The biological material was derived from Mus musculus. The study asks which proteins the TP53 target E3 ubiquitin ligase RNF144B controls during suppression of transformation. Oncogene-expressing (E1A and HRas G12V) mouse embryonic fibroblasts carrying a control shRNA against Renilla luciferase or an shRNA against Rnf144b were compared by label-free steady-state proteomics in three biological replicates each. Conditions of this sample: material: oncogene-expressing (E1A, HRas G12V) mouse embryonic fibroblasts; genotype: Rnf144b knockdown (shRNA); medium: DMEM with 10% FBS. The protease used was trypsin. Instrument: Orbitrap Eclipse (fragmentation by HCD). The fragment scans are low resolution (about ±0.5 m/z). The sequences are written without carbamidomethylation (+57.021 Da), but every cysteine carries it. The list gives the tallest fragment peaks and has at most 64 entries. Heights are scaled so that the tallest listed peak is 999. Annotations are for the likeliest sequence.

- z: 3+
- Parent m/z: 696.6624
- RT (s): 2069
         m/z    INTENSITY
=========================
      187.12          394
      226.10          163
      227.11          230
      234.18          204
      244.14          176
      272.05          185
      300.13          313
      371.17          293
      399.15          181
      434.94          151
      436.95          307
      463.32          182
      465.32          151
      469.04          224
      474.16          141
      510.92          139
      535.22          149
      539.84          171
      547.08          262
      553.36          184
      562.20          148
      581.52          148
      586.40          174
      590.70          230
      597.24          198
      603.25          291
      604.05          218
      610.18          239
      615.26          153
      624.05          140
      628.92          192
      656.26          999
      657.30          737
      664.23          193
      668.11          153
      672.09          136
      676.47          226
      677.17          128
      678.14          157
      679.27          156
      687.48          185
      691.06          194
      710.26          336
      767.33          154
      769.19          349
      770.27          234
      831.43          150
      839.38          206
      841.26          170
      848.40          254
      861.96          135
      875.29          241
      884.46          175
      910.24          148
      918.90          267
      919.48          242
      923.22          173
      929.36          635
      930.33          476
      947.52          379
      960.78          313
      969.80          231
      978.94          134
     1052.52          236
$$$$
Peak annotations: y2 +TN (234.18); y8 (848.40); y9 +V (947.52); y11++ +SA (553.36); b3 +KIE (371.17); b6 +PEL (710.26); b7 +E (839.38); b16++ (841.26); b17++ +S (884.46); b5 or y12++ (597.24)
Candidate: KIEPELEGSSAVTSHDSSTN, 0.99
Calculated monoisotopic mass: 2086.9655 Da | Explained intensity: 16% | Cleavages seen: 9 of 19 | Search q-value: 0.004 | Observed mass: 2086.965 Da | Specificity: one end was not made by the enzyme | Residues the ladder does not order: K1-E3, P4-L6, G8-S9, S10-A11, T13-D16, T19-N20